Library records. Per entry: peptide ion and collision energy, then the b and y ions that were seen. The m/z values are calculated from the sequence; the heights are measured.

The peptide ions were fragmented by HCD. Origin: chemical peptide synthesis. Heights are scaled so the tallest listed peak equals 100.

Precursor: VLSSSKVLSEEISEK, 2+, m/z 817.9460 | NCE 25
147.113 8 y1
213.160 19 b2
276.155 6 y2
363.187 36 y3
474.256 7 b5
476.271 16 y4
602.351 22 b6
605.314 18 y5
668.354 9 y12++
701.419 40 b7
711.870 100 y13++
734.357 5 y6
768.412 32 y14++
814.503 31 b8
821.389 49 y7
901.535 6 b9
934.473 62 y8
1033.541 46 y9
1159.620 23 b11
1161.636 9 y10
1248.668 8 y11
1272.705 18 b12
1422.732 24 y13

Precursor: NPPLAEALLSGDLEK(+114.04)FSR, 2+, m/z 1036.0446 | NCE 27
175.119 2 y1
212.103 8 b2
262.151 6 y2
309.156 4 b3
409.219 7 y3
422.240 8 b4
493.277 9 b5
622.320 8 b6
651.357 7 y4
693.357 10 b7
780.400 3 y5
806.441 16 b8
825.428 2 y14++
893.484 7 y6
919.525 21 b9
930.497 31 y16++
979.023 100 y17++
1006.557 6 b10
1008.511 5 y7
1065.532 30 y8
1152.564 53 y9
1265.648 31 y10
1378.733 18 y11
1449.770 19 y12
1578.812 12 y13
1649.849 9 y14
1859.986 13 y16

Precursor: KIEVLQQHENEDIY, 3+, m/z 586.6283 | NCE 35
182.081 100 y1
242.186 6 b2
295.165 4 y2
371.229 5 b3
470.297 6 b4
488.782 3 b8++
553.304 5 b9++
583.381 4 b5
610.325 7 b10++
674.846 7 b11++
711.440 2 b6
732.360 37 b12++
788.902 1 b13++
839.499 2 b7

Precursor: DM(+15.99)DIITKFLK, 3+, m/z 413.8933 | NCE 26
147.113 32 y1
204.136 3 y3++
260.197 12 y2
263.070 23 b2
268.184 10 y4++
318.708 24 y5++
375.250 50 y6++
378.097 35 b3
407.265 51 y3
431.792 58 y7++
489.305 100 y8++
491.181 22 b4
535.360 27 y4
562.823 17 y9++
604.265 5 b5
636.408 75 y5
705.312 2 b6
749.492 62 y6
862.576 2 y7
980.476 4 b8

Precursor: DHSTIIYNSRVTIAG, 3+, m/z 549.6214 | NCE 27
147.076 40 y2
253.093 19 b2
260.160 4 y3
334.174 3 b6++
340.125 6 b3
415.706 2 b7++
441.173 6 b4
554.257 24 b5
594.294 10 b10++
643.828 19 b11++
667.341 22 b6
694.352 100 b12++
703.410 5 y7
750.894 41 b13++
786.412 8 b14++
817.453 14 y8
830.404 4 b7
980.516 7 y9
1387.696 3 b12

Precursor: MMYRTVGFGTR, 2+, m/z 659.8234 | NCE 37
175.119 100 y1
263.088 44 b2
276.167 9 y2
333.188 10 y3
426.152 6 b3
447.251 5 y8++
480.257 10 y4
528.783 8 y9++
537.278 53 y5
582.253 16 b4
594.303 11 y10++
636.346 40 y6
683.300 13 b5
737.394 87 y7
782.369 13 b6
839.390 25 b7
986.459 12 b8
1043.480 17 b9
1144.528 8 b10

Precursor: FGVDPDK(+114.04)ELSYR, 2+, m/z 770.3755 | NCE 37
175.119 14 y1
205.097 30 b2
304.166 6 b3
338.182 6 y2
419.193 8 b4
425.214 20 y3
538.298 24 y4
561.283 35 y8++
618.796 2 y9++
667.341 26 y5
668.331 4 y10++
909.479 41 y6
1024.506 24 y7
1121.559 100 y8
1236.585 18 y9
1335.654 1 y10
1392.675 3 y11

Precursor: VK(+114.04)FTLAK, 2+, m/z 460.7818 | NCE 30
147.113 41 y1
218.150 32 y2
331.234 15 y3
342.214 9 b2
387.729 73 b6++
411.248 13 y6++
489.282 2 b3
579.350 96 y5
590.330 6 b4
703.414 10 b5
774.451 100 b6
821.488 41 y6

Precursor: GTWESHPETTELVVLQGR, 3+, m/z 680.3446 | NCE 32
159.076 6 b2
175.119 5 y1
232.140 10 y2
360.199 27 y3
473.283 57 y4
474.198 2 b4
572.352 100 y5
628.265 5 b11++
671.420 49 y6
684.807 2 b12++
698.289 10 b6
783.418 2 y14++
784.504 16 y7
847.939 3 y15++
913.547 6 y8
924.385 2 b8
940.979 11 y16++
1025.432 3 b9
1126.480 2 b10
1255.523 35 b11
1341.737 9 y12
1368.607 17 b12
1467.675 5 b13

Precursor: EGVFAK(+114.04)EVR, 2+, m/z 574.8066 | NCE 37
175.119 33 y1
187.071 59 b2
274.187 45 y2
286.140 17 b3
323.188 3 y4++
358.706 7 y5++
403.230 33 y3
432.240 13 y6++
645.368 61 y4
716.405 100 y5
863.473 97 y6
962.542 6 y7
1019.563 4 y8

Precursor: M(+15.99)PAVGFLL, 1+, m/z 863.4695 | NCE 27
245.095 39 b2
245.186 10 y2
316.133 35 b3
415.201 100 b4
472.222 29 b5
548.344 19 y5
619.291 74 b6
619.381 12 y6
716.434 14 y7
732.375 80 b7

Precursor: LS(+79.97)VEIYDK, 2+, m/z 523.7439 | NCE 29
147.113 48 y1
262.140 52 y2
281.090 29 b2
425.203 100 y3
509.201 12 b4
538.287 68 y4
667.330 99 y5
766.398 56 y6
933.396 37 y7

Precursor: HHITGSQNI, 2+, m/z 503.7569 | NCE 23
132.102 7 y1
246.145 36 y2
275.125 10 b2
317.159 4 b6++
374.203 4 y3
381.188 20 b7++
388.209 14 b3
438.210 100 b8++
461.235 2 y4
489.257 11 b4
518.257 3 y5
546.278 7 b5
619.305 6 y6
633.310 13 b6
732.389 2 y7
761.369 61 b7
875.412 28 b8

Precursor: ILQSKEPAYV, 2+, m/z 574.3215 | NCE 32
118.086 80 y1
227.175 76 b2
281.150 100 y2
355.234 27 b3
449.239 96 y4
578.282 13 y5
699.404 49 b6
706.377 24 y6
793.409 71 y7
867.493 93 b8
921.468 73 y8
1030.557 13 b9
1034.552 18 y9